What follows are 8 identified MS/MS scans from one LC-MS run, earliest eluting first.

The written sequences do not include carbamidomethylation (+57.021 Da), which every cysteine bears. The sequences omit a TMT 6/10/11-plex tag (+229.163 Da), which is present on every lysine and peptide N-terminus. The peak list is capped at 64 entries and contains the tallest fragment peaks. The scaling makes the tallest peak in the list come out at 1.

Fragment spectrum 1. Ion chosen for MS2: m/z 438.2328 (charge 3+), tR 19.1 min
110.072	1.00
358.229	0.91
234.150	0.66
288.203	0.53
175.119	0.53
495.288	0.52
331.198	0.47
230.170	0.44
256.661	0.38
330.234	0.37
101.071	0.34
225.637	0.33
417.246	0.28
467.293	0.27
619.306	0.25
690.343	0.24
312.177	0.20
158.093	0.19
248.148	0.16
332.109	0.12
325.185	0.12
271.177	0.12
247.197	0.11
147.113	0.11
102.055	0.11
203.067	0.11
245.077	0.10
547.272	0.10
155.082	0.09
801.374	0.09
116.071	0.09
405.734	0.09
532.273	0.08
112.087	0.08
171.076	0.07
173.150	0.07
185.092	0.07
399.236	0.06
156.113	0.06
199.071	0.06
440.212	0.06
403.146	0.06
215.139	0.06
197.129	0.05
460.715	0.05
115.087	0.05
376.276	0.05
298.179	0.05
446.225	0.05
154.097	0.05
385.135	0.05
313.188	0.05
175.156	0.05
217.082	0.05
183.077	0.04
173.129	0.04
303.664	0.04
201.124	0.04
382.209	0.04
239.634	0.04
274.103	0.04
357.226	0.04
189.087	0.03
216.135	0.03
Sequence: QHQASDEIR 99%
Modified residues: only the fixed ones
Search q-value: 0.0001
Source protein: Spectrin beta chain, erythrocytic (Sptb, P15508)
Organism: Mus musculus
Labelled peaks:
175.119: y(1) +R
288.203: y(2) +I
417.246: y(3) +E
532.273: y(4) +D
619.306: y(5) +S
690.343: y(6) +A
358.229: b(1) +Q
495.288: b(2) +H
248.148: b(2)^2+
312.177: b(3)^2+ +Q
158.093: y(1)-NH3
271.177: y(2)-NH3
399.236: y(3)-H2O
801.374: y(7)-NH3
239.634: b(2)-NH3^2+
303.664: b(3)-NH3^2+
382.209: b(5)-H2O^2+
440.212: b(6)-NH3^2+
330.234: a(1)
467.293: a(2)
203.067: int(SD)
217.082: int(DE-CO)
245.077: int(DE)
274.103: int(ASD)
332.109: int(SDE)
403.146: int(ASDE)
101.071: immonium Q
102.055: immonium E
110.072: immonium H
112.087: immonium R-NH3
230.170: intact tag

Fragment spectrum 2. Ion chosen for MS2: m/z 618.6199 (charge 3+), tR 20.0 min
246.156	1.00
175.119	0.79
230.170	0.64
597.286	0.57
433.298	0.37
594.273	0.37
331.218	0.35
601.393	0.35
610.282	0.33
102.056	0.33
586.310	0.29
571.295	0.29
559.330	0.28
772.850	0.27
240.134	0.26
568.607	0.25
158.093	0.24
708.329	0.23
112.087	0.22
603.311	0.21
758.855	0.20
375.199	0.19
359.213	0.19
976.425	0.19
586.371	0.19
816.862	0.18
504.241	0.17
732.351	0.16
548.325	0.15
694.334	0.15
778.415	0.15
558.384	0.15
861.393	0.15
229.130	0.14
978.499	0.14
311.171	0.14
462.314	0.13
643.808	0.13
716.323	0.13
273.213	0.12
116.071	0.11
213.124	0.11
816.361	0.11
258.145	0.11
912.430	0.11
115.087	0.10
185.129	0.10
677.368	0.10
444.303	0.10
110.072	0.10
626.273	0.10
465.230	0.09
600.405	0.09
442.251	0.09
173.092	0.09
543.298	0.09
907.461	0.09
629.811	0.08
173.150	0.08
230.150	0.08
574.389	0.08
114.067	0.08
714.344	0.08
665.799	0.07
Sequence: EM[Oxidation]ESRDEEVEEAR 99%
Modified residues: oxidation on M2
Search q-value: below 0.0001
Source protein: Unconventional myosin-XVIIIa (Myo18a, Q9JMH9)
Organism: Mus musculus
Labelled peaks:
175.119: y(1) +R
246.156: y(2) +A
375.199: y(3) +E
504.241: y(4) +E
603.311: y(5) +V
732.351: y(6) +E
861.393: y(7) +E
976.425: y(8) +D
610.282: y(10)^2+ +SR
359.213: b(1) +E
626.273: b(8)^2+
158.093: y(1)-NH3
229.130: y(2)-NH3
714.344: y(6)-H2O
665.799: y(11)-H2O^2+
442.251: b(2)-CH4SO
571.295: b(3)-CH4SO
331.218: a(1)
597.286: prec-CH4SO^3+
102.056: immonium E
112.087: immonium R-NH3
230.170: intact tag

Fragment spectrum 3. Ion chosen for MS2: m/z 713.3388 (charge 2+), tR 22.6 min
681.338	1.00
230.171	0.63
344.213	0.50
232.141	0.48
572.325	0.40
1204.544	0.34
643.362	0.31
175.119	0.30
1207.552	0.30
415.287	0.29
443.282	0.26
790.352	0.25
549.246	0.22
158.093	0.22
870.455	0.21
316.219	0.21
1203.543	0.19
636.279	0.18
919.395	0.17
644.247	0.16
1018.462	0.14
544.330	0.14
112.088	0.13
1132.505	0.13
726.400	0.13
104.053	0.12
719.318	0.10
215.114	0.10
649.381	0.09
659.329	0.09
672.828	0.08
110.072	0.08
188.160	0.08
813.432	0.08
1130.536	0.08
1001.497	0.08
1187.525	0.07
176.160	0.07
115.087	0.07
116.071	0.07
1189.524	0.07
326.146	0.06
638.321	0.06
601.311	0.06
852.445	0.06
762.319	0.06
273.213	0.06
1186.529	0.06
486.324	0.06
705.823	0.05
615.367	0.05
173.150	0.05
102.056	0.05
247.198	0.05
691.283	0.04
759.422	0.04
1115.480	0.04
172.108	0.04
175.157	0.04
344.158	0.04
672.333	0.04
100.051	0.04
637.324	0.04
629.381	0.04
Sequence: NVEAM[Oxidation]SGMEGR 99%
Modified residues: oxidation on M5
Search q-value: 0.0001
Source protein: Troponin I, slow skeletal muscle (Tnni1, Q9WUZ5)
Organism: Mus musculus
Labelled peaks:
175.119: y(1) +R
232.141: y(2) +G
549.246: y(5) +GME
636.279: y(6) +S
344.213: b(1) +N
443.282: b(2) +V
572.325: b(3) +E
643.362: b(4) +A
158.093: y(1)-NH3
215.114: y(2)-NH3
344.158: y(3)-NH3
719.318: y(7)-CH4SO
790.352: y(8)-CH4SO
919.395: y(9)-CH4SO
1018.462: y(10)-CH4SO
726.400: b(5)-CH4SO
813.432: b(6)-CH4SO
870.455: b(7)-CH4SO
1001.497: b(8)-CH4SO
1130.536: b(9)-CH4SO
316.219: a(1)
415.287: a(2)
544.330: a(3)
615.367: a(4)
681.338: prec-CH4SO^2+
102.056: immonium E
104.053: immonium M
112.088: immonium R-NH3
230.171: intact tag

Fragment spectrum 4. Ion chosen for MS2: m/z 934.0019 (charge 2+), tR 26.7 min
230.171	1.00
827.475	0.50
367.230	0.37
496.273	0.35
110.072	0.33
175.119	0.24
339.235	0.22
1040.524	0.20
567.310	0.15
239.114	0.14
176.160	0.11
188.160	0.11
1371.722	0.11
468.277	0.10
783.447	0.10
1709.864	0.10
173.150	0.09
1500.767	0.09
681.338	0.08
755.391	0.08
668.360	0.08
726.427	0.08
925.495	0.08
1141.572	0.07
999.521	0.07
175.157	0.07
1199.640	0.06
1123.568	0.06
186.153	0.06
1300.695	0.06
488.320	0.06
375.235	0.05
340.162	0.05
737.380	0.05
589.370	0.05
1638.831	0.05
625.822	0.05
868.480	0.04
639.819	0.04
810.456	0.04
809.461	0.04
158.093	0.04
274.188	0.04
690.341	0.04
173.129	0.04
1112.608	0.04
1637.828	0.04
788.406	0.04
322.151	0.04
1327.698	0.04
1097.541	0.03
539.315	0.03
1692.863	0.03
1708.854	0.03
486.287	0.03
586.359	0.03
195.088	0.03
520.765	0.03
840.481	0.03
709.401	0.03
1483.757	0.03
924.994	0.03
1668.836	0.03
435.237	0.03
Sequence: HEATSLGDTHTLTVR 99%
Modified residues: only the fixed ones
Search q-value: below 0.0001
Source protein: Obscurin (Obscn, A2AAJ9)
Organism: Mus musculus
Labelled peaks:
175.119: y(1) +R
274.188: y(2) +V
375.235: y(3) +T
488.320: y(4) +L
589.370: y(5) +T
726.427: y(6) +H
827.475: y(7) +T
999.521: y(9) +GD
1112.608: y(10) +L
1199.640: y(11) +S
1300.695: y(12) +T
1371.722: y(13) +A
1500.767: y(14) +E
367.230: b(1) +H
496.273: b(2) +E
567.310: b(3) +A
668.360: b(4) +T
755.391: b(5) +S
868.480: b(6) +L
925.495: b(7) +G
1040.524: b(8) +D
520.765: b(8)^2+
1141.572: b(9) +T
639.819: b(10)^2+ +H
690.341: b(11)^2+ +T
158.093: y(1)-NH3
709.401: y(6)-NH3
809.461: y(7)-H2O
810.456: y(7)-NH3
737.380: b(5)-H2O
1123.568: b(9)-H2O
681.338: b(11)-H2O^2+
788.406: b(13)-H2O^2+
339.235: a(1)
468.277: a(2)
539.315: a(3)
840.481: a(6)
924.994: prec-H2O^2+
239.114: int(TH)
322.151: int(THT-H2O)
340.162: int(THT)
110.072: immonium H
230.171: intact tag

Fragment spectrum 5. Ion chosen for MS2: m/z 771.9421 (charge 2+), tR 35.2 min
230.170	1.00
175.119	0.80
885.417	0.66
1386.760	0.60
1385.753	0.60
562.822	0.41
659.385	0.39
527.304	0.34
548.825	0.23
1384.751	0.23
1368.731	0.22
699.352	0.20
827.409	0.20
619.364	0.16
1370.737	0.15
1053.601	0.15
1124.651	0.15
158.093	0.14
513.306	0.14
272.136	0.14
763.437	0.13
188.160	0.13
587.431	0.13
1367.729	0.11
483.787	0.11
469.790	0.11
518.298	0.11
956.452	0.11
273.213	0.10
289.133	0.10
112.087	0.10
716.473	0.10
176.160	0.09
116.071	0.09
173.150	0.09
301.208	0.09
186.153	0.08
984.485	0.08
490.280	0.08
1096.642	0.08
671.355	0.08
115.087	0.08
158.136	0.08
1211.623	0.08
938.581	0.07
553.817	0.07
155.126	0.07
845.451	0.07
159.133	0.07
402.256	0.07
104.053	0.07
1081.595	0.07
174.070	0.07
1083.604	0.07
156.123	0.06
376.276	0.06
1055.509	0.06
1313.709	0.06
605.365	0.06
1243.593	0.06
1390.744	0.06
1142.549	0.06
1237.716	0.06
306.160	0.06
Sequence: KESYSALMR 99%
Modified residues: only the fixed ones
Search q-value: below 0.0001
Source protein: Plectin (Plec, Q9QXS1)
Organism: Mus musculus
Labelled peaks:
175.119: y(1) +R
306.160: y(2) +M
490.280: y(4) +AL
827.409: y(7) +SYS
956.452: y(8) +E
587.431: b(1) +K
716.473: b(2) +E
483.787: b(4)^2+ +SY
1053.601: b(5) +S
527.304: b(5)^2+
562.822: b(6)^2+ +A
1237.716: b(7) +L
619.364: b(7)^2+
158.093: y(1)-NH3
289.133: y(2)-NH3
518.298: b(5)-H2O^2+
553.817: b(6)-H2O^2+
104.053: immonium M
112.087: immonium R-NH3
230.170: intact tag

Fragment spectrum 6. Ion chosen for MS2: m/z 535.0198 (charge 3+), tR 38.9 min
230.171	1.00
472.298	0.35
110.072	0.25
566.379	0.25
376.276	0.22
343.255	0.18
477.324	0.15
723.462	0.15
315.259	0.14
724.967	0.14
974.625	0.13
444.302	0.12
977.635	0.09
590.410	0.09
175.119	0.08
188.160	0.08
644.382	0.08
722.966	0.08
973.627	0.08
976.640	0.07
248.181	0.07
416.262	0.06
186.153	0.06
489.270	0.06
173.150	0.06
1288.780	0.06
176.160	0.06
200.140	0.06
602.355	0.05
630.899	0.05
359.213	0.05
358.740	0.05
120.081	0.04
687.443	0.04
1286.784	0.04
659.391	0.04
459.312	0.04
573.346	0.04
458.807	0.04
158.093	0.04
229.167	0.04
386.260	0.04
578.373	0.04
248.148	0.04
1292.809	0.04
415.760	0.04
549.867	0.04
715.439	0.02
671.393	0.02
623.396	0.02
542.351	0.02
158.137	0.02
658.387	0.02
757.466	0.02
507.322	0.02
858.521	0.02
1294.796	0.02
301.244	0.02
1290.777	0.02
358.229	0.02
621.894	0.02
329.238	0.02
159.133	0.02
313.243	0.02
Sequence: LEPSKITK 98%
Modified residues: only the fixed ones
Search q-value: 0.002
Source protein: ATP synthase F(1) complex subunit alpha, mitochondrial (Atp5f1a, Q03265)
Organism: Mus musculus
Labelled peaks:
376.276: y(1) +K
477.324: y(2) +T
590.410: y(3) +I
566.379: y(6)^2+ +PSK
630.899: y(7)^2+ +E
343.255: b(1) +L
472.298: b(2) +E
507.322: b(5)^2+ +PSK
459.312: y(2)-H2O
621.894: y(7)-H2O^2+
315.259: a(1)
444.302: a(2)
542.351: int(PSK)
671.393: int(EPSK)
230.171: intact tag

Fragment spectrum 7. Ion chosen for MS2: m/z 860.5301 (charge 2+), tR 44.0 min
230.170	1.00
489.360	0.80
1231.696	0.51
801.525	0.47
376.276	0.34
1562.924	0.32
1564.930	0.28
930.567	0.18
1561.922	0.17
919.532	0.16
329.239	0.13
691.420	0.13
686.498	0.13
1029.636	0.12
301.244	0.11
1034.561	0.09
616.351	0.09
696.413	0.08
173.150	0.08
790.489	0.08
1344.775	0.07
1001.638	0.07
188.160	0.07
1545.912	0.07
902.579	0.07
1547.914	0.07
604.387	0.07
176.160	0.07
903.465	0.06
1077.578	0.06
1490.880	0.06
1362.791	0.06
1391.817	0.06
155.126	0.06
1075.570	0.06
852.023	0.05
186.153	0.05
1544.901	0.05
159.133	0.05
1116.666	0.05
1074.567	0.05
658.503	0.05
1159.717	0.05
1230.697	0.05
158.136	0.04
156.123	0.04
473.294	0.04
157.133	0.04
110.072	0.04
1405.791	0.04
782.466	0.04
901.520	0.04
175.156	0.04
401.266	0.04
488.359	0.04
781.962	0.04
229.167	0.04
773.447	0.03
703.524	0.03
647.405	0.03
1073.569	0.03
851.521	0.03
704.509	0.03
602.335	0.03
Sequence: VKDEVSDLK 99%
Modified residues: only the fixed ones
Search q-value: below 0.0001
Source protein: Nebulin (Neb, A0A571BF58)
Organism: Mus musculus
Labelled peaks:
376.276: y(1) +K
489.360: y(2) +L
604.387: y(3) +D
691.420: y(4) +S
790.489: y(5) +V
919.532: y(6) +E
1034.561: y(7) +D
1391.817: y(8) +K
696.413: y(8)^2+
329.239: b(1) +V
686.498: b(2) +K
801.525: b(3) +D
930.567: b(4) +E
1029.636: b(5) +V
1116.666: b(6) +S
1231.696: b(7) +D
616.351: b(7)^2+
1344.775: b(8) +L
901.520: y(6)-H2O
301.244: a(1)
658.503: a(2)
1001.638: a(5)
851.521: prec-H2O^2+
473.294: int(KD)
602.335: int(KDE)
230.170: intact tag
852.023: prec-H2O^2+ isotope

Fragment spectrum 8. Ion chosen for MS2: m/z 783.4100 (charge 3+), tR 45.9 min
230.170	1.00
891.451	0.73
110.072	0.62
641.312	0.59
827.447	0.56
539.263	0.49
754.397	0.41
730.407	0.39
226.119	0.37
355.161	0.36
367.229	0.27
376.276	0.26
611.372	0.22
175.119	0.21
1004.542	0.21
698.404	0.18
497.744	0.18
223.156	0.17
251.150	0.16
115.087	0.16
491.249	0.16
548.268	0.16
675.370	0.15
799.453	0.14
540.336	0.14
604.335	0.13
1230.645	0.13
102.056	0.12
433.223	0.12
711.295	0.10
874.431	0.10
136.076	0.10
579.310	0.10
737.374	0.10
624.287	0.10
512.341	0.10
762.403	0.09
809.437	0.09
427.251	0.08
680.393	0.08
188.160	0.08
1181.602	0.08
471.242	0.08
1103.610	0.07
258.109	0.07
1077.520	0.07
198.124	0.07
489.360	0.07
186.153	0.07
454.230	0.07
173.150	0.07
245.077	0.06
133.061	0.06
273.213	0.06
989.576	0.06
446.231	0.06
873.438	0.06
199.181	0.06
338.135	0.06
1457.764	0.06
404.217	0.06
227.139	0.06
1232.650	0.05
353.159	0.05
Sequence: M[Oxidation]NLASEPQEVLHIGSAHNR 99%
Modified residues: oxidation on M1
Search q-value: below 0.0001
Source protein: PDZ and LIM domain protein 1 (Pdlim1, O70400)
Organism: Mus musculus
Labelled peaks:
175.119: y(1) +R
641.312: y(6)
754.397: y(7) +I
446.231: y(8)^2+ +H
1004.542: y(9) +L
1103.610: y(10) +V
1232.650: y(11) +E
491.249: b(2) +M[Oxidation]N
604.335: b(3) +L
675.370: b(4) +A
762.403: b(5) +S
891.451: b(6) +E
1457.764: b(11)
624.287: y(6)-NH3
737.374: y(7)-NH3
427.251: b(2)-CH4SO
540.336: b(3)-CH4SO
611.372: b(4)-CH4SO
698.404: b(5)-CH4SO
827.447: b(6)-CH4SO
873.438: b(6)-H2O
1181.602: b(9)-CH4SO
353.159: int(GSAH)
355.161: int(EPQ)
454.230: int(PQEV)
102.056: immonium E
110.072: immonium H
230.170: intact tag

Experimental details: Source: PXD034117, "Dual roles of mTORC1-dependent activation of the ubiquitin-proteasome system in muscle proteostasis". The sample material stems from Mus musculus. Experimental condition: material: skeletal muscle. The digest was prepared with trypsin. Instrument | Q Exactive HF.